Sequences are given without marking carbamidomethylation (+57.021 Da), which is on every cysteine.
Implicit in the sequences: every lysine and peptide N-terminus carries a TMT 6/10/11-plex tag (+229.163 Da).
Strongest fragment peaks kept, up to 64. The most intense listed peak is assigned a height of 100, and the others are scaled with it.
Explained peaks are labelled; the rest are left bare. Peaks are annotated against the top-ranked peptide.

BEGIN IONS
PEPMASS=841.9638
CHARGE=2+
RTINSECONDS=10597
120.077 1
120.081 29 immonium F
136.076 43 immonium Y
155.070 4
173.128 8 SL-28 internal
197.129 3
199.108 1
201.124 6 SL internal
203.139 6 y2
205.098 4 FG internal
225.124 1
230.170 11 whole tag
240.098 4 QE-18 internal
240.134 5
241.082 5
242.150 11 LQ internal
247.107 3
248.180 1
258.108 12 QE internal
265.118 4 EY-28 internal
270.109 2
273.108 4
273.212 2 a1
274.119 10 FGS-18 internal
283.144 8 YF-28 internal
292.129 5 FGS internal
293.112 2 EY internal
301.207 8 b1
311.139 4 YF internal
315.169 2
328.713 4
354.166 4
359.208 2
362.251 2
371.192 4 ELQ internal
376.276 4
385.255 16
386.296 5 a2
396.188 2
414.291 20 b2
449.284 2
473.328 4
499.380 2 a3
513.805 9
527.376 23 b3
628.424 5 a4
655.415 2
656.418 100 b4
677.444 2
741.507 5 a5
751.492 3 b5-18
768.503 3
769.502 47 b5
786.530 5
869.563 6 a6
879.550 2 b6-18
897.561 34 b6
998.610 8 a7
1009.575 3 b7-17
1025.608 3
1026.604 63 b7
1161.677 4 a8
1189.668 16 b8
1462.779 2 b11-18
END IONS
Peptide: ALLELQEYFGSLA
Confidence: 0.99
Mods: only the fixed ones | Molecular formula: C76[13C]4H124N15[15N]O23 | Monoisotopic mass: 1681.9130 Da | Precursor error: +0.0 ppm | Matched intensity: 85% | Bond coverage: 9 of 12 | From protein: Inosine triphosphate pyrophosphatase (ITPA, Q9BY32) | Species: Homo sapiens | Measured neutral mass: 1681.913 Da | Order taken from the database: F9-S11, L12-A13

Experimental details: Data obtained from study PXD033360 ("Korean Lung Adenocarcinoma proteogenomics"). This one is from Homo sapiens. Sample conditions: material: lung tissue; clinical group: never-smoker lung adenocarcinoma without EGFR or ALK alteration; extract: tryptic peptides, high-pH reversed-phase fraction, global proteome; fraction: 10. The digesting enzyme was trypsin. Mass spectrometer Q Exactive, fragmentation HCD.